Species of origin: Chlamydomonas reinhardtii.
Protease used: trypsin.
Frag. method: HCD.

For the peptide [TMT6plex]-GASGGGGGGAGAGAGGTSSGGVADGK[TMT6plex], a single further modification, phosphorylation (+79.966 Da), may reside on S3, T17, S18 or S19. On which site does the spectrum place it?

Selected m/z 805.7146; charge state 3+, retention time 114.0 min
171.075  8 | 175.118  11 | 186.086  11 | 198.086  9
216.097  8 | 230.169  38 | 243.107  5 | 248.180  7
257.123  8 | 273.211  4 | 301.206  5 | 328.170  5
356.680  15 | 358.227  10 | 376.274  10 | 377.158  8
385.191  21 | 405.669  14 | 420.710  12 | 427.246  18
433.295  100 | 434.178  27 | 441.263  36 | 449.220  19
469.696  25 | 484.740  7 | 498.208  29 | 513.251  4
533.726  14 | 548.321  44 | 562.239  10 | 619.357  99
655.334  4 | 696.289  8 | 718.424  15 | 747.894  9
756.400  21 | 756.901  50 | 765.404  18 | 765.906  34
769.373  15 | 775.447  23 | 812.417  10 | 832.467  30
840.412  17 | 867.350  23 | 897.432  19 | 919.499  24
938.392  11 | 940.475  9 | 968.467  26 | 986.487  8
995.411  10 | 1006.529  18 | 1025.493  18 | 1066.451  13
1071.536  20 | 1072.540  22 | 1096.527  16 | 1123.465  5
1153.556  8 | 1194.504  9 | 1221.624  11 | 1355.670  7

S3 accounts for b9 at 867.350, b12 at 1066.451 and y12 at 1221.624, which T17 cannot do. Localization to S3 is in line with b9 at 867.350, y9 at 1006.529 and b12 at 1066.451; localization to S18 is not. Compatible with b9 at 867.350, y8 at 919.499 and y9 at 1006.529: S3. Not compatible: S19. The location is S3: [TMT6plex]-GAS[Phospho]GGGGGGAGAGAGGTSSGGVADGK[TMT6plex].

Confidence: 0.99
Explained peaks: 433.30 y2; 619.36 y4; 548.32 y3; 230.17 cleaved tag; 832.47 y7; 968.47 b12-H3PO4; 919.50 y8; 867.35 b9; 775.45 y6; 897.43 b11-H3PO4; 1025.49 b13-H3PO4; 427.25 b3-H3PO4; 1006.53 y9; 840.41 b10-H3PO4; 1096.53 b14-H3PO4; 718.42 y5; 769.37 b9-H3PO4; 1066.45 b12; 1221.62 y12; 938.39 b10; 186.09 int. GGA; 995.41 b11; 358.23 b2; 376.27 y1; 198.09 int. GGT-H2O; 1194.50 b14; 1153.56 b15-H3PO4; 216.10 int. GGT; 257.12 int. GAGA; 696.29 b6; 243.11 int. GGGA; 1123.47 b13; 655.33 b7-H3PO4